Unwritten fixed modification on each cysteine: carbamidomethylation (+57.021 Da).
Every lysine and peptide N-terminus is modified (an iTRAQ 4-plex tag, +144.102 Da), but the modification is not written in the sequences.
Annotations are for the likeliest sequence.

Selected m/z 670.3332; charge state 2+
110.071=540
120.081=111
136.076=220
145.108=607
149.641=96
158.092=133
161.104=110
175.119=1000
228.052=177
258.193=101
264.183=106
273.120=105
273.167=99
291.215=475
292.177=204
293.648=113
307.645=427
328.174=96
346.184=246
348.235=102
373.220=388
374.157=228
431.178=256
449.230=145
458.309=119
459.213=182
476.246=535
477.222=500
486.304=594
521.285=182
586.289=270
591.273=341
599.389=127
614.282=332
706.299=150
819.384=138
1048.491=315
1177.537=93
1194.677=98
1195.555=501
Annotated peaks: Imm-F = 120.08; tag ion = 145.11; y1-NH3 = 158.09; y1 = 175.12; a1 = 264.18; y2-NH3 = 273.12; b1 = 292.18; internal LDDS = 431.18; y4 = 476.25; b3 = 521.29; y5 = 591.27; y6 = 706.30; y7 = 819.38; y9 = 1048.49
Suggested sequence: FTQLDDSVDR, 0.99
Mods: only the fixed ones | Chemical formula: C54[13C]3H90N15[15N]O21 | Precursor mass error: -1.4 ppm | Cleavages seen: 6 of 9 | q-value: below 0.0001 | Organism: Mus musculus | Measured neutral mass: 1338.652 Da | Order not shown by the fragments: T2-Q3, S7-D9

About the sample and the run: In terms of species, the sample is from Mus musculus. Sample conditions: material: sperm; itraq mix: Cmtm4 knockout and wild type. Enzyme used for proteolysis: trypsin. Measurements were performed with Q Exactive as the instrument.